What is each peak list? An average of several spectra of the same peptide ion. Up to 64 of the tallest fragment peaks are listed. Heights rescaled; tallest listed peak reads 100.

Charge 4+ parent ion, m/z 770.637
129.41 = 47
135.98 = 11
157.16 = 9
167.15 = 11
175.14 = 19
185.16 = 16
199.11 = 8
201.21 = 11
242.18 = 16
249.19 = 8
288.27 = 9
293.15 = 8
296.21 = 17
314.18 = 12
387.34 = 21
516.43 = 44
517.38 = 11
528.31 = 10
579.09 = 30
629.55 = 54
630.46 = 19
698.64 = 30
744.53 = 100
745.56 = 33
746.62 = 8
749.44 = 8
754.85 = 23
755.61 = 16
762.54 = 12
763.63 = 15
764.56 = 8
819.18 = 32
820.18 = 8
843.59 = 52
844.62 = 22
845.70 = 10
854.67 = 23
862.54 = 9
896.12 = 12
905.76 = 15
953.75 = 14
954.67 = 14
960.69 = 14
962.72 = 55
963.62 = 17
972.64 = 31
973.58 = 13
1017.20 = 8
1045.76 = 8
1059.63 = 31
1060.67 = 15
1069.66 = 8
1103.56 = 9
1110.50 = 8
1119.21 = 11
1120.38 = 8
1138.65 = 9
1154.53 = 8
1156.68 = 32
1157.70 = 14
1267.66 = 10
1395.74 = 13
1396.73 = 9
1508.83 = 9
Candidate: IKYELDGFHYEIQATDPSEVDIEVLR
Estimated probability: 0.99
Calculated mass: 3078.5186 Da | Matched intensity: 68% | Bonds covered: 17 of 25 | Residues whose order the peaks leave open: I1-K2, Y3-D6, G7-H9, Y10-E11, T15-D16
Explained peaks:
175.14 y1
288.27 y2
387.34 y3
516.43 y4
629.55 y5
744.53 y6
843.59 y7
972.64 y8
1059.63 y9
1156.68 y10
579.09 y10 2+
242.18 b2
762.54 b6
1103.56 b9
1395.74 b11
698.64 b11 2+
1508.83 b12
819.18 b13 2+
854.67 b14 2+
962.72 b16 2+
1119.21 b19 2+
157.16 y1-H2O
1138.65 y10-H2O
896.12 b15-H2O 2+
953.75 b16-H2O 2+
1045.76 b18-H2O 2+
754.85 b12 2+ or y19 3+
517.38 y4 isotope
745.56 y6 isotope
844.62 y7 isotope
973.58 y8 isotope
1060.67 y9 isotope
1157.70 y10 isotope

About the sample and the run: Source species: Zea mays. Fragmented by HCD. Fragments were measured at unit resolution, so match them within 0.5 m/z.